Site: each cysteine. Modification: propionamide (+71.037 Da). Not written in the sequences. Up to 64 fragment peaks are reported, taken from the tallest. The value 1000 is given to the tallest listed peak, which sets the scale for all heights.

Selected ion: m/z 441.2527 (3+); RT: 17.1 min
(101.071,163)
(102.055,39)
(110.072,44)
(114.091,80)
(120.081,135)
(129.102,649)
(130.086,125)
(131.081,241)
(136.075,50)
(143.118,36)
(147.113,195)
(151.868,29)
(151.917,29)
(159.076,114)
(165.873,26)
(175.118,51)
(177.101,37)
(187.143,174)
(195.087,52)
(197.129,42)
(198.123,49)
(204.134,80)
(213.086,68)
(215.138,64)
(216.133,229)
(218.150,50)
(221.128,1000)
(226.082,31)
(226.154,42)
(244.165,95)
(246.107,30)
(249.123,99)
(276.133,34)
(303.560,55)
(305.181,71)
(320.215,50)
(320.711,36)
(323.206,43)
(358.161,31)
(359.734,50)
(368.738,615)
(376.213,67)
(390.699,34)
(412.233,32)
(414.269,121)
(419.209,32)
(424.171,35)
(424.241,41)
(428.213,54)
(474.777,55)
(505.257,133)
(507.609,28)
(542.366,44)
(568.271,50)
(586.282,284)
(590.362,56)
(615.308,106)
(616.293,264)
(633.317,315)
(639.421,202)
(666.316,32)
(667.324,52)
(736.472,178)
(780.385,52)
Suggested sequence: SASKPDPPKPVAK
Estimated confidence: 99%
Alternatives: none found
PTMs: none | Error: -2.9 ppm | Intensity explained: 44% | Bonds covered: 9 of 12 | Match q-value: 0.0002 | Source protein: Adenylyl cyclase-associated protein 1 (CAP1, Q3SYV4) | Residues: 301-313 | Order not fixed by the main ion series: S1-A2, P5-D6, P10-V11
What each peak is: 129.102 -> y1-H2O | 368.738 -> y7^2+ | 586.282 -> b6 | 131.081 -> a2 | 639.421 -> y6 | 147.113 -> y1 | 736.472 -> y7 | 130.086 -> y1-NH3 | 414.269 -> y4 | 159.076 -> b2 | 590.362 -> int(PPKPVA) | 474.777 -> y9^2+ | 428.213 -> int(SKPD) | 780.385 -> b8 | 568.271 -> b6-H2O | 218.150 -> y2 | 320.215 -> y6^2+ | 542.366 -> y5 | 323.206 -> int(PPK) | 390.699 -> b8^2+ | 666.316 -> b7-NH3 | 246.107 -> b3

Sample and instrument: Organism of origin: Bos taurus. Conditions of this sample: strain: German Holstein; material: kidney cortex and medulla; medium: total mixed ration, 15% crude protein. Enzymatic digestion was performed using trypsin. What were the spectra measured on? Q Exactive HF.